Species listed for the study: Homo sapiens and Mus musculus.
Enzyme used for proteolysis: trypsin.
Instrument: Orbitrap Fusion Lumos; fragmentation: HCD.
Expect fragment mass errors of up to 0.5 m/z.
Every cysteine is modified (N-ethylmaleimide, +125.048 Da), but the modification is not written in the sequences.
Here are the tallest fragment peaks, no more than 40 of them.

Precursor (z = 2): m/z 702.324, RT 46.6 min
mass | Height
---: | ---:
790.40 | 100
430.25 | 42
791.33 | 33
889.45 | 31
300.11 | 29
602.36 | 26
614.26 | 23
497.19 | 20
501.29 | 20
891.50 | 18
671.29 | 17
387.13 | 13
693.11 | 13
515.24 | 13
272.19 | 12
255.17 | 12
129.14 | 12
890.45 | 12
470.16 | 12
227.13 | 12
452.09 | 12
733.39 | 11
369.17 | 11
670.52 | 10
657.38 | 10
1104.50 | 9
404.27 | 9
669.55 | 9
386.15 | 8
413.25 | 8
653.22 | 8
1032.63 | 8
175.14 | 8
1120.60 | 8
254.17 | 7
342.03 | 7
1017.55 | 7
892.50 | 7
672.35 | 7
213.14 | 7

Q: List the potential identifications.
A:
#1 CASQVGMTAPGTR: 0.99

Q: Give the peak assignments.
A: y8 = 790.40, y4 = 430.25, y8 isotope = 791.33, y9 = 889.45, b2 = 300.11, y6 = 602.36, b5 = 614.26, b4-H2O = 497.19, y5 = 501.29, b6 = 671.29, b3 = 387.13, b4 = 515.24, a2 = 272.19, y9 isotope = 890.45, y7 = 733.39, b3-H2O = 369.17, y11 = 1104.50, y4-NH3 = 413.25, b6-H2O = 653.22, y1 = 175.14, y10 = 1017.55, b6 isotope = 672.35

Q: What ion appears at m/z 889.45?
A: m/z 889.45 is assigned as y9, that is, the last 9 residues (VGMTAPGTR), charge 1+.